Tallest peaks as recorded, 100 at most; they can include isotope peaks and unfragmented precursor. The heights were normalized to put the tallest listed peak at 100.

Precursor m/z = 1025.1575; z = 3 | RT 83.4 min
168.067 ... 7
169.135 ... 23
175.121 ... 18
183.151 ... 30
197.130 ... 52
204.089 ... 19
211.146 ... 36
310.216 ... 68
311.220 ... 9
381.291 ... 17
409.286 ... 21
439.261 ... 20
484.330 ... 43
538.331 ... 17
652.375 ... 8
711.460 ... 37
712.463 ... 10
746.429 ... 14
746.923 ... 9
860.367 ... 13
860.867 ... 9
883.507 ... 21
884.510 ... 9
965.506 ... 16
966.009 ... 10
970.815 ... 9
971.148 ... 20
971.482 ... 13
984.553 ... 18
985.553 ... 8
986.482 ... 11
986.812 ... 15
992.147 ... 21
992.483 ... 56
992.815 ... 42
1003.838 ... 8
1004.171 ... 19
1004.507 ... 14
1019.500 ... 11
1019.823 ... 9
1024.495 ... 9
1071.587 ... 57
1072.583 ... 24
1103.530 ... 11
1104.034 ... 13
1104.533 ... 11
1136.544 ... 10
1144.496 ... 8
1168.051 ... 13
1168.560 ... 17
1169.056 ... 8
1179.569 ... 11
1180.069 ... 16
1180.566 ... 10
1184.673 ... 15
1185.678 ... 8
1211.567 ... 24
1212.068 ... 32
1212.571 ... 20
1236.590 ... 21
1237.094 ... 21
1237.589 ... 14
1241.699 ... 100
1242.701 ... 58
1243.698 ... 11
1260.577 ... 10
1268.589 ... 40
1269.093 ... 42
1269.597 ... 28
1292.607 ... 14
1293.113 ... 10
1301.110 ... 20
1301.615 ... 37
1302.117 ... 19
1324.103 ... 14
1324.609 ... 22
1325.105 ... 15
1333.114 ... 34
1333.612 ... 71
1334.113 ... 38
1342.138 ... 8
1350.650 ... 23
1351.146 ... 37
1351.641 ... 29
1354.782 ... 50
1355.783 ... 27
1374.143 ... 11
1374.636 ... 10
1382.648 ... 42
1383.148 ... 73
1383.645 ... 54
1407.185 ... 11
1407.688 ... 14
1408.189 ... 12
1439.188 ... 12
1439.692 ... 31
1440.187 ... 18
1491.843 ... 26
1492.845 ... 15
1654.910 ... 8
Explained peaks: 169.135 [a2], 175.121 [y1], 183.151 [int PI-28], 197.130 [b2], 211.146 [int PI], 310.216 [b3], 311.220 [b3 isotope], 381.291 [a4], 409.286 [b4], 439.261 [int PIVE], 484.330 [y4], 538.331 [b5], 652.375 [b6], 711.460 [y6], 712.463 [y6 isotope], 746.429 [y14(2+)], 860.367 [b14(2+)], 860.867 [b14(2+) isotope], 883.507 [y8], 884.510 [y8 isotope], 965.506 [y17(2+)], 966.009 [y17(2+) isotope], 984.553 [y9], 985.553 [y9 isotope], 992.147 [y26(3+)], 992.483 [y26(3+) isotope], 992.815 [y26(3+) 2nd isotope], 1003.838 [prec-64(3+)], 1004.171 [prec-64(3+) isotope], 1004.507 [prec-64(3+) 2nd isotope], 1019.500 [prec-17(3+)], 1071.587 [y10], 1072.583 [y10 isotope], 1103.530 [y19(2+)], 1104.034 [y19(2+) isotope], 1104.533 [y19(2+) 2nd isotope], 1144.496 [b10], 1168.051 [y20(2+)], 1168.560 [y20(2+) isotope], 1169.056 [y20(2+) 2nd isotope], 1179.569 [y21-64(2+)], 1180.069 [y21-64(2+) isotope], 1180.566 [y21-64(2+) 2nd isotope], 1184.673 [y11], 1185.678 [y11 isotope], 1211.567 [y21(2+)], 1212.068 [y21(2+) isotope], 1212.571 [y21(2+) 2nd isotope], 1236.590 [y22-64(2+)], 1237.094 [y22-64(2+) isotope], 1237.589 [y22-64(2+) 2nd isotope], 1241.699 [y12], 1242.701 [y12 isotope], 1243.698 [y12 2nd isotope], 1268.589 [y22(2+)], 1269.093 [y22(2+) isotope], 1269.597 [y22(2+) 2nd isotope], 1301.110 [y23-64(2+)], 1301.615 [y23-64(2+) isotope], 1302.117 [y23-64(2+) 2nd isotope], 1324.103 [y23-18(2+)], 1324.609 [y23-18(2+) isotope], 1325.105 [y23-18(2+) 2nd isotope], 1333.114 [y23(2+)], 1333.612 [y23(2+) isotope], 1334.113 [y23(2+) 2nd isotope], 1350.650 [y24-64(2+)], 1351.146 [y24-64(2+) isotope], 1351.641 [y24-64(2+) 2nd isotope], 1354.782 [y13], 1355.783 [y13 isotope], 1382.648 [y24(2+)], 1383.148 [y24(2+) isotope], 1383.645 [y24(2+) 2nd isotope], 1407.185 [y25-64(2+)], 1407.688 [y25-64(2+) isotope], 1408.189 [y25-64(2+) 2nd isotope], 1439.188 [y25(2+)], 1439.692 [y25(2+) isotope], 1440.187 [y25(2+) 2nd isotope], 1491.843 [y14], 1492.845 [y14 isotope], 1654.910 [y15]
Peptide candidates:
  VPIVENSEC(cm)DM(ox)QYHLGLSTGDNIPIVR, firm
Molecular formula: C131H209N35O46S2
Theoretical neutral mass: 3072.4532 Da
Mass error: -0.8 ppm
Intensity explained: 91%
Bond coverage: 20 of 26
Precursor neutral mass: 3072.451 Da
Order not shown by the fragments: C9-D10, M11-Q12, G20-D21, N22-I23, P24-V26

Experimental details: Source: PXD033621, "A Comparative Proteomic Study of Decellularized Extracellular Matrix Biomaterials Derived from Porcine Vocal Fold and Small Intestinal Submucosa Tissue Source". Species of origin: Sus scrofa. The sample: material: small intestinal submucosa; treatment: decellularized (commercial). The protein sample was treated with trypsin for digestion. The mass spectrometer used for acquisition was Orbitrap Fusion.